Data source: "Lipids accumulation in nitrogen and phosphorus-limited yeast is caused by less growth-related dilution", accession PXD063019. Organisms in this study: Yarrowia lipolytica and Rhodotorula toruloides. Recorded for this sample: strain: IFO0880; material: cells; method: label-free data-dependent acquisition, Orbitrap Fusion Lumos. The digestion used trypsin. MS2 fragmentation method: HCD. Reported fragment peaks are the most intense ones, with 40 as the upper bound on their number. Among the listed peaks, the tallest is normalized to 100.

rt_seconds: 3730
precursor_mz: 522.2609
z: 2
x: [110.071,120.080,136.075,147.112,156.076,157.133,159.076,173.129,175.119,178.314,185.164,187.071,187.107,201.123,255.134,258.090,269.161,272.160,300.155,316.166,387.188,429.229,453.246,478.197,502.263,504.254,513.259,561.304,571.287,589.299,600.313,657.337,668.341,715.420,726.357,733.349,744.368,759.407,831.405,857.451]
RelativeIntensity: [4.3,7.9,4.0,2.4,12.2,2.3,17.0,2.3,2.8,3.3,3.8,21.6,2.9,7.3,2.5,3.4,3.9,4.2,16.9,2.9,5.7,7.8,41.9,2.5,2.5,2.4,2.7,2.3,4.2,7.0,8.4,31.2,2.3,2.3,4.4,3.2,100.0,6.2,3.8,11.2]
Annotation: 156.076 = y1 +H, 269.161 = y2 +L, 453.246 = y4 +PS, 600.313 = y5 +F, 657.337 = y6 +G, 744.368 = y7 +S, 857.451 = y8 +I, 429.229 = y8++, 187.071 = b2 +DA, 300.155 = b3 +I, 387.188 = b4 +S, 726.357 = y7-H2O, 159.076 = a2, 272.160 = a3, 513.259 = precursor-H2O++, 173.129 = internal IS-CO, 201.123 = internal IS, 110.071 = immonium H, 120.080 = immonium F
Hits:
- DAISGFPSLH [0.99]
Molecular formula: C47H70N12O15; Calculated monoisotopic mass: 1042.5084 Da; Precursor error: -1.1 ppm; Bonds covered: 7 of 9; Order not shown by the fragments: D1-A2, P7-S8